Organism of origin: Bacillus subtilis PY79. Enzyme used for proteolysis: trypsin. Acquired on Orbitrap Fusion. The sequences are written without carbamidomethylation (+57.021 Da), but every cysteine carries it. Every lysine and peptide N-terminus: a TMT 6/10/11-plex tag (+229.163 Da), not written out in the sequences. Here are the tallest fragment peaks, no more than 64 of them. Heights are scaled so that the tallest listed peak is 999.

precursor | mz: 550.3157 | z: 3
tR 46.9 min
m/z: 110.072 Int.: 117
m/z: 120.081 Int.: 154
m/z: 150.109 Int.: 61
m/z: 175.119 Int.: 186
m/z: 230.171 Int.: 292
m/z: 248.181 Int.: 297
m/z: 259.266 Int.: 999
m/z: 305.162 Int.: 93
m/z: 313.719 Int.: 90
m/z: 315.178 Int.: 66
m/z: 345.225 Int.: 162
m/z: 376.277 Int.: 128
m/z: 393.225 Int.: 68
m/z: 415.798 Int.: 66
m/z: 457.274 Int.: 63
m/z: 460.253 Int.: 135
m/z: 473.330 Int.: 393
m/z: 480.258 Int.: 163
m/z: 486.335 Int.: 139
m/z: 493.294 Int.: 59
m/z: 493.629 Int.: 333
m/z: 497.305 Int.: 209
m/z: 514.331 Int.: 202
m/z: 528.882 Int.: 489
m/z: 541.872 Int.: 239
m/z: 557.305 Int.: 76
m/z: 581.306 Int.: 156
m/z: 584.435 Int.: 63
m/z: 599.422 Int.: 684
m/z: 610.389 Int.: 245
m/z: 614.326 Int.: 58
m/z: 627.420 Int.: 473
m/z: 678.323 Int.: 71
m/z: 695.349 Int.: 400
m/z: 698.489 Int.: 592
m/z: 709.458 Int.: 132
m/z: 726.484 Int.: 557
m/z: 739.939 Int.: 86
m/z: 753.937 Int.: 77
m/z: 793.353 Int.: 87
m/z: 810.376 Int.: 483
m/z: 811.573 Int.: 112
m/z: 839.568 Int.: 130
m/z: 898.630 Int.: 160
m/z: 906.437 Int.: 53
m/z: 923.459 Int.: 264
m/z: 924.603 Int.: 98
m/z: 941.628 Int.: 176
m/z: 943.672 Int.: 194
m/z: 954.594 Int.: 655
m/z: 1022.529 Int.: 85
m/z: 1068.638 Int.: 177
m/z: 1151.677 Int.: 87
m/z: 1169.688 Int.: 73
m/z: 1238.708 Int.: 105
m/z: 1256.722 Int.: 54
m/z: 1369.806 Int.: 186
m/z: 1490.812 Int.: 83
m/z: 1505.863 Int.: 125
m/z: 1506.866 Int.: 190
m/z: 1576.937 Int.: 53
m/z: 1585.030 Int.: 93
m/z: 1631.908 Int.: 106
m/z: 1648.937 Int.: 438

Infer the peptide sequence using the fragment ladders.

Precursor: m/z 550.3157; charge: 3+; neutral mass: 1647.925 Da.

y ladder, read from the C-terminal end, beginning with water plus a proton (19.018):
y1 175.119: +156.101 = R
y3 393.225: +218.106 = possibly A + F
y4 480.258: +87.033 = S
y5 581.306: +101.048 = T
y6 695.349: +114.043 = N
y7 810.376: +115.027 = D
y8 923.459: +113.083 = L/I
y9 1022.529: +99.070 = V
MH+ minus the last y ion: 626.40 = a stretch that the mass alone does not identify

b ions read from the N-terminal end; the starting point is a proton (1.007):
b(n) 514.331: +513.324 = possibly Q + R, after taking off the terminal +229.16
b(n) 627.420: +113.089 = L/I
b(n) 726.484: +99.064 = V
b(n) 839.568: +113.084 = L/I
b(n) 954.594: +115.026 = D
b(n) 1068.638: +114.044 = N
b(n) 1169.688: +101.050 = T
b(n) 1256.722: +87.034 = S
Interval from the last b ion to the full peptide (MH+ less H2O): 374.20 = a stretch that the mass alone does not identify

From these steps alone: <gap 513.324>LVLDNTS<gap 218.106>R. Mass does not tell L from I, so L stands for either.

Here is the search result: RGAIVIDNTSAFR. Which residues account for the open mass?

513.324 Da is [+229.1629]-RGA, whose residues add up to 513.323.
218.106 Da is AF, whose residues add up to 218.106.
Peptide mass: 1647.926 Da (calculated).

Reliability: secure
Annotation: 120.08 (imm(F)) | 175.12 (y_1) | 230.17 (intact tag) | 305.16 (y_2-NH3) | 393.23 (y_3) | 480.26 (y_4) | 486.34 (a_3) | 497.31 (b_3-NH3) | 514.33 (b_3) | 581.31 (y_5) | 599.42 (a_4) | 610.39 (b_4-NH3) | 627.42 (b_4) | 678.32 (y_6-NH3) | 695.35 (y_6) | 698.49 (a_5) | 709.46 (b_5-NH3) | 726.48 (b_5) | 793.35 (y_7-NH3) | 810.38 (y_7) | 811.57 (a_6) | 839.57 (b_6) | 906.44 (y_8-NH3) | 923.46 (y_8) | 954.59 (b_7) | 1022.53 (y_9) | 1068.64 (b_8) | 1151.68 (b_9-H2O) | 1169.69 (b_9) | 1238.71 (b_10-H2O) | 1256.72 (b_10) | 1648.94 (parent)